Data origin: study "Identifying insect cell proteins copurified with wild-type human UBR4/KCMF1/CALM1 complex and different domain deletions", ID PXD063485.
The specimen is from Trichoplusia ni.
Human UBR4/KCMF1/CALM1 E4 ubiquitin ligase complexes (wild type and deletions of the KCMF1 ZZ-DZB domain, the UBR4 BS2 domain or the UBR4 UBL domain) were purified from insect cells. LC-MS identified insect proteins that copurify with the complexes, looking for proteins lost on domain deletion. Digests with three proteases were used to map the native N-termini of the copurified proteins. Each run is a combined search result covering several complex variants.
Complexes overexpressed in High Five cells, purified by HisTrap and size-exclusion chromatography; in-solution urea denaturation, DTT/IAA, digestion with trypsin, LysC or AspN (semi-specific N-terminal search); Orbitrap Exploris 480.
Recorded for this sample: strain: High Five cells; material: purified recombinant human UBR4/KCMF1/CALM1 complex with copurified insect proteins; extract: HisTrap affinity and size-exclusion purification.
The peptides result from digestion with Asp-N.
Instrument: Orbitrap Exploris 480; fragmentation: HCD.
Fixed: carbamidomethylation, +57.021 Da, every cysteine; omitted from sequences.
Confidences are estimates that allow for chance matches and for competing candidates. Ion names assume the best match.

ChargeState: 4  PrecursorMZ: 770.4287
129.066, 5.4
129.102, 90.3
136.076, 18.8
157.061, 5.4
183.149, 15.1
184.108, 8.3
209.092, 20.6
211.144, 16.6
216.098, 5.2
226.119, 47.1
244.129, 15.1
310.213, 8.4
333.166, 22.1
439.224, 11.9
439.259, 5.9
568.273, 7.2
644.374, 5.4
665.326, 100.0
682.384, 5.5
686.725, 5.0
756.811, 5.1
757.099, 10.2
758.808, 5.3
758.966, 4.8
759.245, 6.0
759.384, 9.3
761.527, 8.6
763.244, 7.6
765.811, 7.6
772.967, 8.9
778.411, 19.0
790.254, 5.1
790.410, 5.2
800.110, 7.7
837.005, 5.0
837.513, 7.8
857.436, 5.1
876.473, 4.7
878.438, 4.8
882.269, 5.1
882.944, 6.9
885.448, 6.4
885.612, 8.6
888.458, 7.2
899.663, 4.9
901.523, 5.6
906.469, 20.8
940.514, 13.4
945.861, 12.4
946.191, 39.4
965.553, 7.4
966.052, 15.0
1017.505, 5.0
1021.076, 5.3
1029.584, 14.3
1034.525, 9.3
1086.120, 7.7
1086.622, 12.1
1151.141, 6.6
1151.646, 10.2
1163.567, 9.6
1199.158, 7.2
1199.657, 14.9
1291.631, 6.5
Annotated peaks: 136.08 imm Y | 183.15 internal PL-CO | 211.14 internal PL | 226.12 b2-H2O | 244.13 b2 | 310.21 internal PLV | 333.17 y5²⁺ | 568.27 y4 | 665.33 y5 | 682.38 b6 | 778.41 y6 | 888.46 y7-H2O | 906.47 y7 | 945.86 y23³⁺ | 946.19 y23³⁺ iso1 | 1017.51 y8-NH3 | 1034.53 y8 | 1151.14 b19²⁺ | 1151.65 b19²⁺ iso1 | 1163.57 y9 | 1199.16 y19²⁺ | 1199.66 y19²⁺ iso1 | 1291.63 y10
Assignment: DKPLVEPIKHKKFQVQEQQLPETRY
Confidence in the match: 0.90
Could also be: -
Modifications: none
Formula: C140H224N38O40
Calculated monoisotopic mass: 3077.6662 Da
Error: +6.3 ppm
From protein: 116 kDa U5 small nuclear ribonucleoprotein component (LOC113494621, A0A7E5VKK1)
Location: 90-114
Taxon: Trichoplusia ni
Order not shown by the fragments: D1-K2, P3-E6, P7-V15, E22-Y25